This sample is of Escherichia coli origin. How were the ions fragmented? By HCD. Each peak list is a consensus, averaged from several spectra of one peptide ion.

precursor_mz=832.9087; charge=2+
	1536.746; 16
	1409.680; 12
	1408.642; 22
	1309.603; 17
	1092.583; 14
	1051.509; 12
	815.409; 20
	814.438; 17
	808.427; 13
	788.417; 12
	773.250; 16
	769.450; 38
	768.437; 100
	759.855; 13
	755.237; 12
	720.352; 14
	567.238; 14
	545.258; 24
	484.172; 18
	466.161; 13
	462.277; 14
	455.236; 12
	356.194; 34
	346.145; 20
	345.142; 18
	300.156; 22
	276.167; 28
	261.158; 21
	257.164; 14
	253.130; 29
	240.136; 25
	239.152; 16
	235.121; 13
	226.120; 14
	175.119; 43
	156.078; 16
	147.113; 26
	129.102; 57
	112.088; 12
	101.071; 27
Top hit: KQVEEAGDKLPADDK plus a sodium ion in place of a proton (+21.982 Da), site not determined
Chance of being right: 90%
Source protein: Chaperone protein DnaK (dnaK, P0A6Y8)
Assigned peaks: 101.071 is Q immonium; 129.102 is y1-18; 147.113 is y1; 239.152 is b2-18; 240.136 is b2-17; 257.164 is b2; 545.258 is y5; 759.855 is b14^2; 768.437 is y7-18; 769.450 is y7-18 iso1; 1051.509 is y10; 1309.603 is y12; 1408.642 is y13; 1536.746 is y14